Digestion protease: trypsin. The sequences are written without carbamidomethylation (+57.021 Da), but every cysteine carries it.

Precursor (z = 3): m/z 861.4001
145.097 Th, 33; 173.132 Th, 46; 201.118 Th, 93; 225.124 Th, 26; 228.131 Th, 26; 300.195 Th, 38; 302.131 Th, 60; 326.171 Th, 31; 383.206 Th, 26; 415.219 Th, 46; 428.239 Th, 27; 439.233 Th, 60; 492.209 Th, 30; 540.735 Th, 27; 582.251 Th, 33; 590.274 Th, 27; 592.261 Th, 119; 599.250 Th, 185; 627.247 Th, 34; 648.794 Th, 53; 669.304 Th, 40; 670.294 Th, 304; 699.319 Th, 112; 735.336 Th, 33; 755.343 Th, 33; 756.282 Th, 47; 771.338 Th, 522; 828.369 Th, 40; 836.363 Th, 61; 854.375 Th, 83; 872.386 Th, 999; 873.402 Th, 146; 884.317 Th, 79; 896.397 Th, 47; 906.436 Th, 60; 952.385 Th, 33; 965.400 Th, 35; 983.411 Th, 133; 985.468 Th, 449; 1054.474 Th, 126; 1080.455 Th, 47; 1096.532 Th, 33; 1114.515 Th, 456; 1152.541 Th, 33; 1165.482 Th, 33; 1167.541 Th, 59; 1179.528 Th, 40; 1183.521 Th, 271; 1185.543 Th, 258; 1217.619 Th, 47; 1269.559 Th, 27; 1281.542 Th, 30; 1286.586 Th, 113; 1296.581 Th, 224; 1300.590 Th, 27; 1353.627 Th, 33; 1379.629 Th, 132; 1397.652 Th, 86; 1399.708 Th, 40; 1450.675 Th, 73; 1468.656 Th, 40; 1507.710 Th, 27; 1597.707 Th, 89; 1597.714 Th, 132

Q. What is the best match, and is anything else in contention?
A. SIVQGCHNSAELTAEITTACTYR
Match probability: 99%

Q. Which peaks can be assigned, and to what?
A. 173.132 (a2), 201.118 (b2), 228.131 (internal VQ), 300.195 (b3), 302.131 (internal TAE), 415.219 (internal AELT), 428.239 (b4), 439.233 (y3), 492.209 (b9^2), 582.251 (y4-17), 592.261 (b11^2), 599.250 (y4), 648.794 (b12^2), 670.294 (y5), 699.319 (b13^2), 771.338 (y6), 854.375 (y7-18), 872.386 (y7), 873.402 (y7 isotope), 896.397 (b8), 906.436 (b17^2), 965.400 (b9-18), 983.411 (b9), 985.468 (y8), 1054.474 (b10), 1096.532 (y9-18), 1114.515 (y9), 1165.482 (b11-18), 1167.541 (y10-18), 1183.521 (b11), 1185.543 (y10), 1269.559 (y11-17), 1286.586 (y11), 1296.581 (b12), 1379.629 (b13-18), 1397.652 (b13), 1399.708 (y12), 1450.675 (b14-18), 1468.656 (b14), 1597.714 (b15)

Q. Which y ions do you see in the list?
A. y3, y4, y5, y6, y7, y8, y9, y10, y11 and y12.

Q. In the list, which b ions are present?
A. b2, b3, b4, b8, b9, b10, b11, b12, b13, b14, b15 and b17.

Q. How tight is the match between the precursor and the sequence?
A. A theoretical m/z of 861.4040 puts the error at -4.5 ppm.